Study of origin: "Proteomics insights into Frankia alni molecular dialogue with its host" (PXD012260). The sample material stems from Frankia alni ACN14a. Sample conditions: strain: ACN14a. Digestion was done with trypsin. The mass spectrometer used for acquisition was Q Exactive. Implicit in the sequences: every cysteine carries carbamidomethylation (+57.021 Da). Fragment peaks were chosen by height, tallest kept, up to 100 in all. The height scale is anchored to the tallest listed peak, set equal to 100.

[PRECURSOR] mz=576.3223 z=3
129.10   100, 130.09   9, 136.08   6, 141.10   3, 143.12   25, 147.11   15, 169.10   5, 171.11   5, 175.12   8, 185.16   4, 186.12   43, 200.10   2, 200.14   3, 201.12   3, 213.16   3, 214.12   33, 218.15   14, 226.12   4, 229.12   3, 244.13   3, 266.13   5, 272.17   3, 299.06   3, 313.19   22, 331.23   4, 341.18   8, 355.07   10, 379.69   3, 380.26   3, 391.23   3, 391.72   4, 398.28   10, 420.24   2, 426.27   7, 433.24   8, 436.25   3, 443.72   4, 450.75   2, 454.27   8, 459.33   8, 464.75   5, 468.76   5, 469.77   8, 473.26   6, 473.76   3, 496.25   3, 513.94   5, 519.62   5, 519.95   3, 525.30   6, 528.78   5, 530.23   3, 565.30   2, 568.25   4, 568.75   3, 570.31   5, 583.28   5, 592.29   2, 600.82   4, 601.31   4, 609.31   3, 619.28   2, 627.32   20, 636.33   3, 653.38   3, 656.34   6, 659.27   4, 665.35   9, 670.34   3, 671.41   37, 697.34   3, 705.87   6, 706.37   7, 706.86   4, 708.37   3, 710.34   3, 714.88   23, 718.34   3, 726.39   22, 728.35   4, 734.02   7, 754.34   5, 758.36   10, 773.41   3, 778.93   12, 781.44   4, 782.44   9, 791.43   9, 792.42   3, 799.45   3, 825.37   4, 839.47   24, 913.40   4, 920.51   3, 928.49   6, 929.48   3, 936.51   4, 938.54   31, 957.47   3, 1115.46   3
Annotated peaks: y1-H2O (129.10), y1-NH3 (130.09), imm. Y (136.08), b3-H2O^2 (141.10), a2 (143.12), y1 (147.11), b2 (171.11), y2-H2O (200.14), y2-NH3 (201.12), y2 (218.15), y3 (331.23), int. PDK (341.18), b4-H2O (380.26), y7-H2O^2 (391.23), y7-NH3^2 (391.72), b4 (398.28), int. PDKI (454.27), y4 (459.33), b8^2 (464.75), y8^2 (468.76), y13^3 (519.62), int. PDKIA (525.30), b9^2 (528.78), y10^2 (600.82), y11-H2O^2 (656.34), y11^2 (665.35), y6 (671.41), y12-H2O^2 (705.87), y12-NH3^2 (706.37), y12^2 (714.88), y13^2 (778.93), y7-NH3 (782.44), b7 (791.43), b8 (928.49)
Likeliest peptide: GLKVETYHQPDKIAK, 99%
Mods: none
Theoretical neutral mass: 1725.9414 Da
Precursor mass error: +2.1 ppm
Share of listed intensity explained: 48%
Taxon: Frankia alni
Neutral mass: 1725.945 Da
Residues whose order the peaks leave open: G1-L2, T6-Y7, P10-D11